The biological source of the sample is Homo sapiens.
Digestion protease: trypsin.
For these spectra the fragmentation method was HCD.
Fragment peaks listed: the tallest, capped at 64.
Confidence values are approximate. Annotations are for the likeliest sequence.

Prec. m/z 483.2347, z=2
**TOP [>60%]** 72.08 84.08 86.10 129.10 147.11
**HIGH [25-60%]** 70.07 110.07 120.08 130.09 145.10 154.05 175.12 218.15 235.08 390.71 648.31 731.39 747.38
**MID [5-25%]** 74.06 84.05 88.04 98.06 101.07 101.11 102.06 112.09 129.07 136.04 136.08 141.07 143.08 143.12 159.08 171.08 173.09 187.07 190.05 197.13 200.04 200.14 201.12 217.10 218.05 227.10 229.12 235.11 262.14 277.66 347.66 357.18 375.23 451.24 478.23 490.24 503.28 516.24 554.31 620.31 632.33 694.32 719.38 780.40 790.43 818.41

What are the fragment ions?
147.11 = y1 | 262.14 = y2 | 375.23 = y3 | 503.28 = y4 | 632.33 = y5 | 731.39 = y6 | 235.08 = b2 | 129.10 = y1-H2O | 130.09 = y1-NH3 | 171.08 = b2-CH4SO | 451.24 = precursor-CH4SO(2+) | 357.18 = internal VEQ | 72.08 = imm. V | 84.05 = imm. E-H2O | 84.08 = imm. K-NH3 | 86.10 = imm. L/I | 88.04 = imm. D | 101.07 = imm. Q | 101.11 = imm. K | 102.06 = imm. E

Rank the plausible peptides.
SM(ox)VEQLDK
P(correct): 0.99

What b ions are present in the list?
b2.

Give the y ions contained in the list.
y1, y2, y3, y4, y5 and y6.